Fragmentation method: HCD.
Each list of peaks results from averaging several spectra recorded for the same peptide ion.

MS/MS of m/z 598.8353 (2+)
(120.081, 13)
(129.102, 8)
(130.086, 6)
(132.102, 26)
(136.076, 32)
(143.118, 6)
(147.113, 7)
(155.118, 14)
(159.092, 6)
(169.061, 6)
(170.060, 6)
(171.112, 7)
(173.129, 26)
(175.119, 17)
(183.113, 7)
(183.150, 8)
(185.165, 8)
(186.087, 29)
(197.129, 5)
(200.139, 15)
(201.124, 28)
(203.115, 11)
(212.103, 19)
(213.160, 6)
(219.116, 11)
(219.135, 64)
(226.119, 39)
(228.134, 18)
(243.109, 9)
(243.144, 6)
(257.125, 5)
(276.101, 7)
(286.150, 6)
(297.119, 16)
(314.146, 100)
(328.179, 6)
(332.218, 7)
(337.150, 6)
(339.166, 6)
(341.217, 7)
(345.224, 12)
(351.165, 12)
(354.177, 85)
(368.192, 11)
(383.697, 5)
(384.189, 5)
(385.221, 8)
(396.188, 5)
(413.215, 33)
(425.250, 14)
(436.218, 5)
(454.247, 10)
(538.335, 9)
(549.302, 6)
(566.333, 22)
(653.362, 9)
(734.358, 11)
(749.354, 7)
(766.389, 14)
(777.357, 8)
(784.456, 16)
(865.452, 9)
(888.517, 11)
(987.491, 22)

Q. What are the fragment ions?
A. 132.102 = y1; 219.135 = y2; 332.218 = y3; 784.456 = y7; 186.087 = b2; 314.146 = b3; 413.215 = b4; 766.389 = b7; 865.452 = b8; 201.124 = y2-H2O; 169.061 = b2-NH3; 297.119 = b3-NH3; 396.188 = b4-NH3; 749.354 = b7-NH3; 286.150 = a3; 385.221 = a4; 341.217 = QVL internal; 354.177 = PQQ internal; 566.333 = PQQVL internal; 653.362 = PQQVLS internal

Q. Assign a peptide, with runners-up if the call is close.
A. ANQVPQQVLSL (99%)

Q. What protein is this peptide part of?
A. Flagellin (fliC, P04949), residues 485 to 495.

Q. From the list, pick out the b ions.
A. b2, b3, b4, b7 and b8.

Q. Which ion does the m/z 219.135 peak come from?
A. What appears at m/z 219.135 is y2, namely the last 2 residues (SL), charge 1+.

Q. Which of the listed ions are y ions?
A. y1, y2, y3 and y7.